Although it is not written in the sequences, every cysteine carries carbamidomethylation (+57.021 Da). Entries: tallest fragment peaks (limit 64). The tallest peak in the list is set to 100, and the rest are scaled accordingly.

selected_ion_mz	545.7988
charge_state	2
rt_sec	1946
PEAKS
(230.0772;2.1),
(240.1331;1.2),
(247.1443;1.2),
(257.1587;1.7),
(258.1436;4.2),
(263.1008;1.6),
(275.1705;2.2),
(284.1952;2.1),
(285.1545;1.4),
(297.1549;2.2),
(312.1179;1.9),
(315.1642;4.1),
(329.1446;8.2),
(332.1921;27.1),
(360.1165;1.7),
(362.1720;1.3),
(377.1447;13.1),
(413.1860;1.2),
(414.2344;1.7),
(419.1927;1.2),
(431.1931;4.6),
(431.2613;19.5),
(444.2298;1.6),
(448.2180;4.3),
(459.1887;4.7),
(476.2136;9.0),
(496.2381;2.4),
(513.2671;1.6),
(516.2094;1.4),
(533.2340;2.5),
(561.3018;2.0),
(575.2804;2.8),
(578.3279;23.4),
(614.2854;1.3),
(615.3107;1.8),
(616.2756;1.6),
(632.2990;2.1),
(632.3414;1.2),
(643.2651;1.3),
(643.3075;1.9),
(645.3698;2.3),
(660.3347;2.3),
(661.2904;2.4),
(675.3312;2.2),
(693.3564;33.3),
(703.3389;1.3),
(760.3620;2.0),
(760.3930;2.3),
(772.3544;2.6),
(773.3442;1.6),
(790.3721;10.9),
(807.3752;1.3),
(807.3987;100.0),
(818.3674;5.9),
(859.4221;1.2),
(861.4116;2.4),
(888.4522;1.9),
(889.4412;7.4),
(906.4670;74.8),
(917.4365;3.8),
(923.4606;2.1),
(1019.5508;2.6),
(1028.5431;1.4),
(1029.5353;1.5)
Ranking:
#1 ALVNDFVGQK (99%)
Molecular formula: C49H79N13O15
Backbone bonds with an ion: 8 of 9
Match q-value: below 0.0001
Neutral mass: 1089.583 Da
Matched peaks:
ion	m/z
y7	807.40
y8	906.47
y6	693.36
y3	332.19
y5	578.33
y4	431.26
internal-NDF	377.14
y7-NH3	790.37
internal-VNDF	476.21
internal-VND	329.14
y8-NH3	889.44
y2-NH3	258.14
y3-NH3	315.16
y9	1019.55
b5-NH3	496.24
b6	660.33
y2	275.17
internal-ND	230.08
b3	284.20
y5-NH3	561.30
y8-H2O	888.45
b6-NH3	643.31
y4-NH3	414.23
y2-H2O	257.16
b5	513.27
internal-DF	263.10
internal-VGQ	285.15
internal-DFV	362.17
internal-FV	247.14
a6	632.34
internal-DFVG	419.19

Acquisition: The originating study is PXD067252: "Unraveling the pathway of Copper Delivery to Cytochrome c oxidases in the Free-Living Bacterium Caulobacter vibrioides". Source organism: Caulobacter vibrioides NA1000. Experimental condition: strain: NA1000; material: whole cells. Protein cleavage by trypsin. The data come from timsTOF Pro.